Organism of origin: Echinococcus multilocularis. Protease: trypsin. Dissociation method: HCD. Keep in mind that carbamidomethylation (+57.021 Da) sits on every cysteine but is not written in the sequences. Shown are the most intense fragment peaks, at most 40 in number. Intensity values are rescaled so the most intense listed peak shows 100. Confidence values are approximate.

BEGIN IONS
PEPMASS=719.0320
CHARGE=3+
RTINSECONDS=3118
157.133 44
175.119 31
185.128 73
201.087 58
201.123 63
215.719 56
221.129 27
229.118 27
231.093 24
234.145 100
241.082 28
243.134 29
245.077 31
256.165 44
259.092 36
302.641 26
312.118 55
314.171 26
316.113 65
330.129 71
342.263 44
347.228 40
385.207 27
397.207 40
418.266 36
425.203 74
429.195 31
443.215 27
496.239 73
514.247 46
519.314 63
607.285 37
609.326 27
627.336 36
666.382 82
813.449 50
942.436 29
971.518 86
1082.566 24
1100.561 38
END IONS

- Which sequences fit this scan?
  #1 EEALALAEDLEGTFFTAISK - secure, 99%

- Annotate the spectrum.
  234.15 [y2], 347.23 [y3], 418.27 [y4], 519.31 [y5], 666.38 [y6], 813.45 [y7], 971.52 [y9], 1100.56 [y10], 259.09 [b2], 330.13 [b3], 443.22 [b4], 514.25 [b5], 627.34 [b6], 942.44 [b9], 201.12 [y4-NH3++], 241.08 [b2-H2O], 312.12 [b3-H2O], 425.20 [b4-H2O], 496.24 [b5-H2O], 609.33 [b6-H2O], 157.13 [internal AL-CO], 185.13 [internal AL], 201.09 [internal EA], 229.12 [internal DL], 243.13 [internal LE], 245.08 [internal ED], 256.17 [internal ALA], 314.17 [internal EAL], 316.11 [internal AED], 385.21 [internal EALA], 429.20 [internal LAED]

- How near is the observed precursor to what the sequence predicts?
  The error is +0.4 ppm relative to the theoretical m/z of 719.0317.